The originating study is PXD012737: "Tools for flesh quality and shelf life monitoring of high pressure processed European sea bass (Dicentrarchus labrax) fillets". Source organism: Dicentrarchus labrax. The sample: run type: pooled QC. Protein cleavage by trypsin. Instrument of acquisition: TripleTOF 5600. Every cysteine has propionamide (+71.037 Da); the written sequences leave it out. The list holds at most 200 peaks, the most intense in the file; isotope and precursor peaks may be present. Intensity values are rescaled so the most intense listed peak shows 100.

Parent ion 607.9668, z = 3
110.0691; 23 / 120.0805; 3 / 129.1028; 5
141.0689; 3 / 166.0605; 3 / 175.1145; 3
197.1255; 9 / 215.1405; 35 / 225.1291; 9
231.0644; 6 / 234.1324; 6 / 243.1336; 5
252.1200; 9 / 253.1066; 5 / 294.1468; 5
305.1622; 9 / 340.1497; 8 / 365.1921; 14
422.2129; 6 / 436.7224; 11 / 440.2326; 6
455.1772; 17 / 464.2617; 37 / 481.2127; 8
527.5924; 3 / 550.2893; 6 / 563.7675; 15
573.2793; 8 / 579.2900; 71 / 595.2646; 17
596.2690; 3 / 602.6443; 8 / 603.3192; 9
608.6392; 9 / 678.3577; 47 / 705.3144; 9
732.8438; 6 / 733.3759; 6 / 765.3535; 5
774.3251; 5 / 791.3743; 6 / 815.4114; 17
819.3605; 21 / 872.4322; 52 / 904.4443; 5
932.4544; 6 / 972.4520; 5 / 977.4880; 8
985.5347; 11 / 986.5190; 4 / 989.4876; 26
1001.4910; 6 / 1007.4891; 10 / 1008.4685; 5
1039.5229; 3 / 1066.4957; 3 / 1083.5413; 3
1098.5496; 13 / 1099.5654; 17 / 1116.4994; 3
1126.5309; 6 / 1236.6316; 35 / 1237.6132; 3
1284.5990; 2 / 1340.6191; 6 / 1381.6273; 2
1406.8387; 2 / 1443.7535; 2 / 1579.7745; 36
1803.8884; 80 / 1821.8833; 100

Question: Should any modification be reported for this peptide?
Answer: None to report.

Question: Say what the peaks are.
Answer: 464.2617 y4, 579.2900 y5 +D, 678.3577 y6 +V, 815.4114 y7 +H, 872.4322 y8 +G, 436.7224 y8 2+, 985.5347 y9 +I, 1099.5654 y10 +N, 550.2893 y10 2+, 1236.6316 y11 +H, 1579.7745 y14 +DDI, 243.1336 b2 +EL, 1007.4891 b9, 305.1622 y2-NH3, 340.1497 b3-H2O, 455.1772 b4-H2O, 705.3144 b6-H2O, 819.3605 b7-H2O, 932.4544 b8-H2O, 989.4876 b9-H2O, 1126.5309 b10-H2O, 563.7675 b10-H2O 2+, 1340.6191 b12-H2O, 215.1405 a2, 1821.8833 precursor, 365.1921 int IHN, 422.2129 int HNIG, 110.0691 H immonium, 120.0805 F immonium

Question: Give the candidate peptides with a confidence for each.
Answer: ELDDIHNIGHVDAAFR
Match confidence: 99%
Could also be: nothing close

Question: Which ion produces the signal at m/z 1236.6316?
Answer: The peak at m/z 1236.6316 is y11: the last 11 residues (HNIGHVDAAFR), charge 1+.

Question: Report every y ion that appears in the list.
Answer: y4, y5, y6, y7, y8, y9, y10, y11 and y14.